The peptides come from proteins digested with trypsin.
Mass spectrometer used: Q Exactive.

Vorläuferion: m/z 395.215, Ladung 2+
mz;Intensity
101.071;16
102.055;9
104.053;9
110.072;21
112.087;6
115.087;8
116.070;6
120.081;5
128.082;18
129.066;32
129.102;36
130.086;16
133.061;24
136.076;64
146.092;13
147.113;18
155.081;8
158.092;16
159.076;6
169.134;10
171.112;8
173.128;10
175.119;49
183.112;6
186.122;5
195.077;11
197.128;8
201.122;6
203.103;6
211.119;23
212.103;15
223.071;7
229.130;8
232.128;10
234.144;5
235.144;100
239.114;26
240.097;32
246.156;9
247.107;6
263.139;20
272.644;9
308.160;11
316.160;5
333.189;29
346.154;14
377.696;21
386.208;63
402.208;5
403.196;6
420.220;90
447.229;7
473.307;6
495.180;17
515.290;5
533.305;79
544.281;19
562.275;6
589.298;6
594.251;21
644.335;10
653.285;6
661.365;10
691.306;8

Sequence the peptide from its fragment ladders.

Neutral precursor mass: 788.415 Da, from m/z 395.215 at charge 2+.

y ladder, starting at 19.018 for water plus a proton, read from the C-terminus:
y1 175.119: +156.101 = R
y2 246.156: +71.037 = A
y3 333.189: +87.033 = S
y4 420.220: +87.031 = S
y5 533.305: +113.085 = L/I
y6 661.365: +128.060 = Q
Subtracting the last y ion from MH+: 128.06 = Q

Result: QQLSSAR, 788.414 Da (calculated). The masses do not tell L from I, so that choice is not read from the ladders.

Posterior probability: 0.99
Assignments: 101.071 a1 | 112.087 Imm-R-NH3 | 158.092 y1-NH3 | 159.076 SA internal | 173.128 LS-CO internal | 175.119 y1 | 183.112 LS-H2O internal | 201.122 LS internal | 229.130 a2 | 239.114 b2-H2O | 240.097 b2-NH3 | 246.156 y2 | 316.160 y3-NH3 | 333.189 y3 | 386.208 precursor-H2O++ | 402.208 y4-H2O | 403.196 y4-NH3 | 420.220 y4 | 515.290 y5-H2O | 533.305 y5 | 644.335 y6-NH3 | 661.365 y6